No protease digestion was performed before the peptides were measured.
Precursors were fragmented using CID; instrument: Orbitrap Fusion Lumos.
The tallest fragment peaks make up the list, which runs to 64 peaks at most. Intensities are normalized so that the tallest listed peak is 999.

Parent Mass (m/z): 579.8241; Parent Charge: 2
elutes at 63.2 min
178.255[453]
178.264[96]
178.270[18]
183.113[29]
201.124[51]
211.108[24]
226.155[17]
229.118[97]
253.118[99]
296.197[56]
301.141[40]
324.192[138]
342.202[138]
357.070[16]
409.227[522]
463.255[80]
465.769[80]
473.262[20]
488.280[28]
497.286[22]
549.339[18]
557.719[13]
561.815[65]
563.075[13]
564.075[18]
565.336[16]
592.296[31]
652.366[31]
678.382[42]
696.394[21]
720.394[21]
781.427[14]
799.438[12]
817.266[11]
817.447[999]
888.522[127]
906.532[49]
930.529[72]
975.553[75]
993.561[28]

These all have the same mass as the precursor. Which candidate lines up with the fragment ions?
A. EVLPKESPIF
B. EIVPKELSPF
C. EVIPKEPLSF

Candidate C. b and y ions matched in the spectrum: 12 for A, 9 for B and 14 for C.

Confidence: 0.99
Annotation:
253.118  y2
463.255  y4
592.296  y5
720.394  y6
817.447  y7
409.227  y7++
930.529  y8
465.769  y8++
229.118  b2
342.202  b3
696.394  b6
906.532  b8
993.561  b9
497.286  b9++
799.438  y7-H2O
211.108  b2-H2O
324.192  b3-H2O
549.339  b5-H2O
678.382  b6-H2O
888.522  b8-H2O
975.553  b9-H2O
488.280  b9-H2O++
201.124  a2
226.155  int(PK)
565.336  int(PKEPL)
652.366  int(PKEPLS)